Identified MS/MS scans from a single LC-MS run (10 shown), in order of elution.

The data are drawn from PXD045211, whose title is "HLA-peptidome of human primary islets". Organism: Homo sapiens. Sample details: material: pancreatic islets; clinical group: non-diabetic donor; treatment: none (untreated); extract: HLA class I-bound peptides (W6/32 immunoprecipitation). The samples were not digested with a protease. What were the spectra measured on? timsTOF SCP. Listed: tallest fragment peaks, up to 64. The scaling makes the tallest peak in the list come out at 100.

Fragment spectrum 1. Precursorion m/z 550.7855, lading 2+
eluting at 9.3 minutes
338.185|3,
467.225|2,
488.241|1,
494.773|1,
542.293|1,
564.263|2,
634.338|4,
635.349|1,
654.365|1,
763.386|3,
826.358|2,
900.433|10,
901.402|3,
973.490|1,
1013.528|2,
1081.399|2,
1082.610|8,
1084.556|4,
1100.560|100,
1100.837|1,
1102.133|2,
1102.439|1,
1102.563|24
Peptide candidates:
1. SLHEPMMKK - strong, 90%
Peak assignments: y5 = 634.338; y6 = 763.386; y7 = 900.433; y8 = 1013.528; b3 = 338.185; b4 = 467.225; b5 = 564.263; b7 = 826.358; parent = 1100.560; y5 iso1 = 635.349

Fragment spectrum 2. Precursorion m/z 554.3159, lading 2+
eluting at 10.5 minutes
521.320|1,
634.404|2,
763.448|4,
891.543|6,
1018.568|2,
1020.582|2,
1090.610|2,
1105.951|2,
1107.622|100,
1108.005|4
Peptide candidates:
1. SEKELFRKA - strong, 90%
Peak assignments: y4 = 521.320; y5 = 634.404; y6 = 763.448; y7 = 891.543; y8 = 1020.582; b8 = 1018.568; parent = 1107.622

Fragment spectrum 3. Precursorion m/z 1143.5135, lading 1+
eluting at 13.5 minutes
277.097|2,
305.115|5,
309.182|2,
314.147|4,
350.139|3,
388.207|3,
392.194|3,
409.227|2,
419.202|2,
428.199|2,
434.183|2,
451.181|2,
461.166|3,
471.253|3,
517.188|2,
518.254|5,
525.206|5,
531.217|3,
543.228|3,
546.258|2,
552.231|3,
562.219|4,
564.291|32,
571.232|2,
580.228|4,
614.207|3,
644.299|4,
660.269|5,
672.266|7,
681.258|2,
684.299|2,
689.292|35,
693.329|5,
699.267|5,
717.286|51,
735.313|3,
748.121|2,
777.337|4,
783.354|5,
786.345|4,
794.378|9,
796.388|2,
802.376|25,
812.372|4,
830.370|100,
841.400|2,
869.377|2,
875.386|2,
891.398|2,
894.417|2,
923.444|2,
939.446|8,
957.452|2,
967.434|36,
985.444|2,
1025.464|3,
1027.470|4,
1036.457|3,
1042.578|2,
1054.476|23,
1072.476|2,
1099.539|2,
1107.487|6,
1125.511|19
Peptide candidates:
1. GEYTEHLHSA - very strong, 99%
Peak assignments: y3 = 314.147; y5 = 564.291; y6 = 693.329; y7 = 794.378; y8 = 957.452; b3 = 350.139; b4 = 451.181; b5 = 580.228; b6 = 717.286; b7 = 830.370; b8 = 967.434; b9 = 1054.476; y4-H2O = 409.227; y8-H2O = 939.446; b5-H2O = 562.219; b6-H2O = 699.267; b7-H2O = 812.372; b9-H2O = 1036.457; a5 = 552.231; a6 = 689.292; a7 = 802.376; parent-H2O = 1125.511; internal HLH = 388.207; internal YTEH = 531.217

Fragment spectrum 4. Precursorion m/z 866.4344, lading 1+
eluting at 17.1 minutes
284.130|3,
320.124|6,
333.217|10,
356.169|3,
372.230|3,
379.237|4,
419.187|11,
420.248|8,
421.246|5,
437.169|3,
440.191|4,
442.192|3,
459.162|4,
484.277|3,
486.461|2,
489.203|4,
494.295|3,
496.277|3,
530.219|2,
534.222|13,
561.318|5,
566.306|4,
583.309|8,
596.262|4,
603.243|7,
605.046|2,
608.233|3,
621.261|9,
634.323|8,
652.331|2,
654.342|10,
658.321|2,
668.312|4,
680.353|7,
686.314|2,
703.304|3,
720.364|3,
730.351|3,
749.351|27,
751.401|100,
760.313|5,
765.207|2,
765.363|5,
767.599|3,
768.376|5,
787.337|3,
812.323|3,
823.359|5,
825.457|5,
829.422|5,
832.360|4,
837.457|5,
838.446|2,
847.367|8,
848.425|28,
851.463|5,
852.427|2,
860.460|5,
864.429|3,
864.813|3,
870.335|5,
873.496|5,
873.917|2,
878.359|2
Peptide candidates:
1. DPAYSSKV - very strong, 99%
Peak assignments: y3 = 333.217; y4 = 420.248; y5 = 583.309; y6 = 654.342; y7 = 751.401; b3 = 284.130; b5 = 534.222; b6 = 621.261; b7 = 749.351; b6-H2O = 603.243; parent-H2O = 848.425; internal PAYSSK = 634.323

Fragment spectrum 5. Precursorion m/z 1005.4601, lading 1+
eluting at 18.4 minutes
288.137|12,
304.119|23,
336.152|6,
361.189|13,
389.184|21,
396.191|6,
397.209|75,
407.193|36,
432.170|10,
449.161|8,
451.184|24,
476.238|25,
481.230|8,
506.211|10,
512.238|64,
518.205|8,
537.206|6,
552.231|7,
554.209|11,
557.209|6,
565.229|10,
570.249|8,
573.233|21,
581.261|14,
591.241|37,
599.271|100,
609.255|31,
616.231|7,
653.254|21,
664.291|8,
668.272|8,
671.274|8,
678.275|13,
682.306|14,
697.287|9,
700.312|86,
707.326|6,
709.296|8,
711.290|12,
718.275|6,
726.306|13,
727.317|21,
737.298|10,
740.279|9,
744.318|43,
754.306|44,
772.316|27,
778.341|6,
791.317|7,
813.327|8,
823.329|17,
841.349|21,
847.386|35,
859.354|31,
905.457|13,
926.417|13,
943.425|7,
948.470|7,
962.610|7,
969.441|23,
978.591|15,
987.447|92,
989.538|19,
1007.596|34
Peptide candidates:
1. GTFTSDYSK - very strong, 99%
Peak assignments: y3 = 397.209; y4 = 512.238; y5 = 599.271; y6 = 700.312; y7 = 847.386; b4 = 407.193; b6 = 609.255; b7 = 772.316; b8 = 859.354; y5-H2O = 581.261; y6-H2O = 682.306; b4-H2O = 389.184; b6-H2O = 591.241; b7-H2O = 754.306; b8-H2O = 841.349; a7 = 744.318; parent-H2O = 987.447; internal TSD = 304.119; internal FTS = 336.152; internal FTSD = 451.184

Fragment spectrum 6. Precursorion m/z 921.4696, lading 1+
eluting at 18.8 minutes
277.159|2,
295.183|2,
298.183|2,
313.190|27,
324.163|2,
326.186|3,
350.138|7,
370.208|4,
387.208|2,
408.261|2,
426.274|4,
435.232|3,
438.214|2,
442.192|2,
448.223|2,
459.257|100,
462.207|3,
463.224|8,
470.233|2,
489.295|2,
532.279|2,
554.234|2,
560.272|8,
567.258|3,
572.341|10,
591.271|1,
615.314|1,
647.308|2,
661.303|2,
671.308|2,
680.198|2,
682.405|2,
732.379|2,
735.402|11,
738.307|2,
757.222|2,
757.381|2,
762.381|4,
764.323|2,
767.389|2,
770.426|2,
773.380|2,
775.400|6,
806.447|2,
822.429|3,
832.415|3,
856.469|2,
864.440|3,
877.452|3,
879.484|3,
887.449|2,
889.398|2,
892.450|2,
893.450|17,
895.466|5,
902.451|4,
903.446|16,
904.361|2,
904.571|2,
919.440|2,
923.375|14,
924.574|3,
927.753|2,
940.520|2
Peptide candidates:
1. GEYLPSKGA - very strong, 99%
Peak assignments: y5 = 459.257; y6 = 572.341; y7 = 735.402; y8 = 864.440; b3 = 350.138; b4 = 463.224; b5 = 560.272; b6 = 647.308; b7 = 775.400; b8 = 832.415; b7-H2O = 757.381; a5 = 532.279; parent-H2O = 903.446; internal YL = 277.159; internal PSK = 313.190; internal PSKG = 370.208; internal LPSK = 426.274

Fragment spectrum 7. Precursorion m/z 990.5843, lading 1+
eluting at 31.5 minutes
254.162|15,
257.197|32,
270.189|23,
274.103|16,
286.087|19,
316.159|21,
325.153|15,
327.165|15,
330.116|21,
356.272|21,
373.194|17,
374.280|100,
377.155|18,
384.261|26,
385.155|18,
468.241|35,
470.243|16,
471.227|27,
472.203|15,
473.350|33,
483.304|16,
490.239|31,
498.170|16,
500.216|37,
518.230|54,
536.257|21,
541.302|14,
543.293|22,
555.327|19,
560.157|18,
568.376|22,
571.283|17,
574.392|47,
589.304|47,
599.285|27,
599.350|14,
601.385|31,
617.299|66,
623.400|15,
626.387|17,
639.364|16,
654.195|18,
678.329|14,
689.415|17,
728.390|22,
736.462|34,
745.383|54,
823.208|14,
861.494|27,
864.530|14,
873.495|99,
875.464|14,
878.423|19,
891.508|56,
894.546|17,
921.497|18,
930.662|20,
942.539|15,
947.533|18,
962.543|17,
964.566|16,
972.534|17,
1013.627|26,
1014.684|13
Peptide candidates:
1. GLMDTVKKV - very strong, 99%
Peak assignments: y3 = 374.280; y4 = 473.350; y5 = 574.392; y6 = 689.415; b5 = 518.230; b6 = 617.299; b7 = 745.383; b8 = 873.495; y3-H2O = 356.272; b5-H2O = 500.216; b6-H2O = 599.285; b7-NH3 = 728.390; a5 = 490.239; a6 = 589.304; parent-H2O = 972.534

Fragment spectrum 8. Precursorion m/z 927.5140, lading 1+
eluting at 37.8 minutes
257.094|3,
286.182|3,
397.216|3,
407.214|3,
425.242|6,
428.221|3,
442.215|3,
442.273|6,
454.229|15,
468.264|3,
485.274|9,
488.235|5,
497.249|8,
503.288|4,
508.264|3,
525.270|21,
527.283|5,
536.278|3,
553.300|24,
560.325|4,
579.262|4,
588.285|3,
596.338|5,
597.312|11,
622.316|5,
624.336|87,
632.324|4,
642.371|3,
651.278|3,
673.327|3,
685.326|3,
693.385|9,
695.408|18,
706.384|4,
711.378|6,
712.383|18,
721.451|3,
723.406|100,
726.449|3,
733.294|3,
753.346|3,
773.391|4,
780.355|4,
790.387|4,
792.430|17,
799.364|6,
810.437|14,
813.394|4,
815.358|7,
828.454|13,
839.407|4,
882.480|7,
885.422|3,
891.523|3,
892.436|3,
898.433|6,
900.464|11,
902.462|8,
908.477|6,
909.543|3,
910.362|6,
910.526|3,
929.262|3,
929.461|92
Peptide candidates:
1. VPVEQAVSV - very strong, 99%
Peak assignments: y5 = 503.288; y6 = 632.324; y8 = 828.454; b4 = 425.242; b5 = 553.300; b6 = 624.336; b7 = 723.406; b8 = 810.437; y3-H2O = 286.182; y5-H2O = 485.274; b5-NH3 = 536.278; b7-NH3 = 706.384; b8-H2O = 792.430; a6 = 596.338; a7 = 695.408; internal VEQA = 428.221; internal PVEQ = 454.229; internal PVEQA = 525.270

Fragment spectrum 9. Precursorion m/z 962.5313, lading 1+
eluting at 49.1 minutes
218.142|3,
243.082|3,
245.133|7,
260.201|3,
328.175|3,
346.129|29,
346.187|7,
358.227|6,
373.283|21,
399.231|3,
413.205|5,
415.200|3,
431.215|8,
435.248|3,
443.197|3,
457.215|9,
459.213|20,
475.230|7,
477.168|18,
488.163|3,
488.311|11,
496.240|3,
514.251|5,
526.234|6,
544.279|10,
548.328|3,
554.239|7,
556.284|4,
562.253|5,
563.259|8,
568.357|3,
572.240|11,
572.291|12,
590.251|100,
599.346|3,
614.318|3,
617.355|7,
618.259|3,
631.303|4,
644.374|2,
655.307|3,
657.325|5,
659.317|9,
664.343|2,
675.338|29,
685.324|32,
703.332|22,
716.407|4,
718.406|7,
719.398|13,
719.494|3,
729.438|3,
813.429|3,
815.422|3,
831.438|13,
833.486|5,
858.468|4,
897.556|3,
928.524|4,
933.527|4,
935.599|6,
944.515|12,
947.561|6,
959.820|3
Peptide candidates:
1. LMTEDIKL - very strong, 99%
Peak assignments: y2 = 260.201; y3 = 373.283; y4 = 488.311; y5 = 617.355; y6 = 718.406; b2 = 245.133; b3 = 346.187; b4 = 475.230; b5 = 590.251; b6 = 703.332; b7 = 831.438; y5-H2O = 599.346; b4-H2O = 457.215; b5-H2O = 572.240; b6-H2O = 685.324; b7-H2O = 813.429; a5 = 562.253; a6 = 675.338; parent-H2O = 944.515; internal TED = 346.129; internal TEDI = 459.213; internal MTED = 477.168

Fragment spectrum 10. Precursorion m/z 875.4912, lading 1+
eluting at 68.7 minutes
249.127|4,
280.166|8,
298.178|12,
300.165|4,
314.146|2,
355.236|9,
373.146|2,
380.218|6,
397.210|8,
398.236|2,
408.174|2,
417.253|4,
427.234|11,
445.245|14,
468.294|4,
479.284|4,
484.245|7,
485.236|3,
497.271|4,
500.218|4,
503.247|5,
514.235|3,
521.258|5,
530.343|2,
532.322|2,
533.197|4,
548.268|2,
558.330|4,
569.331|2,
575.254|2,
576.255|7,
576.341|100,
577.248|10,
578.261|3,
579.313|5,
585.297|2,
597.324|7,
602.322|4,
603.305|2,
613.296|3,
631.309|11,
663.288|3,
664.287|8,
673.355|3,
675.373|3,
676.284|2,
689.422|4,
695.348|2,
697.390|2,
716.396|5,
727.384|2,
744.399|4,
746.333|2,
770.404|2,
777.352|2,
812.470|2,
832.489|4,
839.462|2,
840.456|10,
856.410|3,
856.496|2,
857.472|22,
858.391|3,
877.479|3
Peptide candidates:
1. DAIPVTFI - very strong, 99%
Peak assignments: y3 = 380.218; y4 = 479.284; y5 = 576.341; y6 = 689.422; b4 = 397.210; b6 = 597.324; b7 = 744.399; y5-H2O = 558.330; b6-H2O = 579.313; a6 = 569.331; a7 = 716.396; parent-H2O = 857.472; internal TF = 249.127; internal PVT-H2O = 280.166; internal PVT = 298.178; internal PVTF = 445.245